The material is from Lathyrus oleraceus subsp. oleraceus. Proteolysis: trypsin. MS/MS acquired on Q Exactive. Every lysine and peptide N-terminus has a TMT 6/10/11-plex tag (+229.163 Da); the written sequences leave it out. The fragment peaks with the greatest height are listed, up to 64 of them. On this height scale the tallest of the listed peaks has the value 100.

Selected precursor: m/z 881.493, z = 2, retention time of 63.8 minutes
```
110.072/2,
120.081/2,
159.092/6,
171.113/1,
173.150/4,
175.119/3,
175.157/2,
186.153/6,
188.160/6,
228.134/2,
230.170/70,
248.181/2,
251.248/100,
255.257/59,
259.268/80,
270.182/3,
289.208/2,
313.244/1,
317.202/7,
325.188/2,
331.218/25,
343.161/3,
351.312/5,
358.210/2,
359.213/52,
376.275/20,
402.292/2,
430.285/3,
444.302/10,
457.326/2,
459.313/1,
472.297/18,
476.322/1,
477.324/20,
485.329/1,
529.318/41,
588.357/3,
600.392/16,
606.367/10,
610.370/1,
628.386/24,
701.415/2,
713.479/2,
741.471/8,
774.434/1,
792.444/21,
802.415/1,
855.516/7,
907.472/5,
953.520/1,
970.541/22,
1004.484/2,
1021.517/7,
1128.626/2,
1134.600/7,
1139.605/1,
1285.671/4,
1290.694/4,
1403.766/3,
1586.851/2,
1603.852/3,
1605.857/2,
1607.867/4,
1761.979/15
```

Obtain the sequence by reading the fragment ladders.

Converting the precursor at m/z 881.493 (2+) to neutral mass gives 1760.971 Da.

y-ion ladder, read starting at the C-terminus, from H2O plus a proton (19.018):
y1 376.275: +357.257 = K(+229.16)
y2 477.324: +101.049 = T
y3 606.367: +129.043 = E
y4 792.444: +186.077 = W
y5 907.472: +115.028 = D
y6 1021.517: +114.045 = N
y7 1134.600: +113.083 = L/I
y 1290.694: +156.094 = a gap consistent with R, or G + V
y 1403.766: +113.072 = L/I
Taking the last y ion from MH+ leaves 358.21 = E with the terminal +229.16

Here is the b series, read from the N-terminus and starting from a proton (1.007):
b1 359.213: +358.206 = E with the terminal +229.16
b2 472.297: +113.084 = L/I
b3 529.318: +57.021 = G
b4 628.386: +99.068 = V
b5 741.471: +113.085 = L/I
b6 855.516: +114.045 = N
b7 970.541: +115.025 = D
b9 1285.671: +315.130 = a gap consistent with E + W
Going from the last b ion to the whole peptide (MH+ minus water): 458.30 = a gap consistent with K(+229.16) + T

The matched peptide reads EIGVLNDWETK and has a calculated mass of 1760.971 Da. The masses do not tell L from I, so that choice is not read from the ladders.

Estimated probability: 0.99
Peak annotations:
ion	m/z
y1	376.275
y2	477.324
y3	606.367
y4	792.444
y5	907.472
y6	1021.517
y7	1134.600
y9	1290.694
y10	1403.766
b1	359.213
b2	472.297
b3	529.318
b4	628.386
b5	741.471
b6	855.516
b7	970.541
b9	1285.671
y2-H2O	459.313
y3-H2O	588.357
y4-H2O	774.434
y6-NH3	1004.484
b7-NH3	953.520
a1	331.218
a2	444.302
a4	600.392
a5	713.479
prec	1761.979
IG internal	171.113
LN internal	228.134
IGV internal	270.182
LND internal	343.161
imm(W)	159.092
tag ion	230.170